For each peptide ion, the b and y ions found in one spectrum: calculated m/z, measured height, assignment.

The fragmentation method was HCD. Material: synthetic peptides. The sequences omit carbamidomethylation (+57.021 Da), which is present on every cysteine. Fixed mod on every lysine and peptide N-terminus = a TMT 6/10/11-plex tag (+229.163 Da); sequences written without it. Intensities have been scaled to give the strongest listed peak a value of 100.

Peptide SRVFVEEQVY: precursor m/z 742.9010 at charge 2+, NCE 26
182.081 6 y1+
281.150 6 y2+
409.208 1 y3+
409.758 1 b5++
473.303 1 b2+
474.279 10 b6++
538.801 17 b7++
602.830 97 b8++
652.364 100 b9++
719.440 2 b4+
818.509 3 b5+
947.551 5 b6+
1076.594 9 b7+
1204.652 15 b8+
1303.721 2 b9+

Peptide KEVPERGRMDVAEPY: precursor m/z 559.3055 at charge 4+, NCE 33
182.081 23 y1+
279.134 79 y2+
294.218 3 b1++
358.739 4 b2++
399.917 3 b6+++
408.273 5 b3++
521.321 5 b5++
552.980 48 b10+++
578.282 2 y5+
586.003 9 b11+++
597.290 3 y10++
599.371 1 b6++
609.682 21 b12+++
652.696 100 b13+++
685.047 2 b14+++
716.471 3 b2+
759.872 1 y13++

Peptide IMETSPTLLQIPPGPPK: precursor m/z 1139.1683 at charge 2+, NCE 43
343.254 65 b1+
376.276 70 y1+
473.328 40 y2+
474.295 30 b2+
570.381 79 y3+
603.337 74 b3+
627.403 100 y4+
704.385 52 b4+
724.456 75 y5+
791.417 74 b5+
821.508 90 y6+
989.518 55 b7+
1102.602 28 b8+
1215.686 31 b9+
1343.744 11 b10+

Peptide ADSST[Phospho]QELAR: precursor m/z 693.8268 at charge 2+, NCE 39
175.119 100 y1+
246.156 15 y2+
301.207 21 b1+
359.240 40 y3+
416.234 88 b2+
488.283 8 y4+
503.266 22 b3+
590.298 17 b4+
616.341 38 y5+
884.387 4 y7+
1028.413 5 b7+

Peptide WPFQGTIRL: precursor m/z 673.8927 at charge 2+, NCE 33
288.203 3 y2+
416.250 94 b1+
559.356 3 y5+
608.345 19 b8++
660.371 8 b3+
687.415 3 y6+
788.429 8 b4+
834.483 3 y7+
845.451 5 b5+
931.536 100 y8+
946.498 9 b6+
1059.583 3 b7+

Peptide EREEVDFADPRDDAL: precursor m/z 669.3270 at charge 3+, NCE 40
132.102 3 y1+
203.139 1 y2+
258.161 5 b2++
322.682 4 b3++
359.213 4 b1+
387.203 26 b4++
436.737 4 b5++
494.251 100 b6++
515.314 1 b2+
567.785 14 b7++
589.294 7 y5+
603.304 10 b8++
660.817 42 b9++
686.347 89 y6+
773.399 2 b4+
872.468 1 b5+
987.494 7 b6+
1134.563 2 b7+

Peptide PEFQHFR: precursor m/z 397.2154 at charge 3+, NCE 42
175.119 67 y1+
230.127 15 y3++
322.187 60 y2+
327.223 5 b1+
456.266 100 b2+
459.246 26 y3+
587.305 5 y4+
603.334 8 b3+
731.393 2 b4+
734.373 2 y5+
863.416 1 y6+

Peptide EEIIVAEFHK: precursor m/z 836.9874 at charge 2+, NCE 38
359.213 40 b1+
376.276 93 y1+
488.255 100 b2+
513.335 53 y2+
601.339 78 b3+
649.353 2 b9++
660.403 32 y3+
714.424 72 b4+
789.446 14 y4+
813.492 44 b5+
860.483 30 y5+
884.529 22 b6+
959.551 18 y6+
1013.572 28 b7+
1072.635 12 y7+
1160.640 7 b8+
1185.719 4 y8+
1297.699 5 b9+
1314.762 4 y9+

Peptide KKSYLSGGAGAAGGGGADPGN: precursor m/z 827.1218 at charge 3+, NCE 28
133.061 2 y1+
190.082 3 y2+
287.135 71 y3+
402.162 10 y4+
587.242 1 y7+
644.263 1 y8+
654.436 2 b5++
697.952 1 b6++
701.285 2 y9+
754.974 2 b8++
790.492 4 b9++
819.003 3 b10++
854.522 11 b11++
890.040 15 b12++
918.551 7 b13++
947.062 6 b14++
975.572 5 b15++
1004.083 6 b16++
1039.602 17 b17++
1097.115 100 b18++

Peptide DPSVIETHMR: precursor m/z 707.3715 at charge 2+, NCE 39
175.119 46 y1+
306.159 7 y2+
345.197 100 b1+
443.218 5 y3+
529.282 11 b3+
544.266 21 y4+
554.795 10 b8++
628.350 21 b4+
673.309 6 y5+
741.434 12 b5+
786.393 6 y6+
870.477 19 b6+
885.461 4 y7+
971.525 16 b7+
1069.546 96 y9+
1108.584 3 b8+
1239.624 5 b9+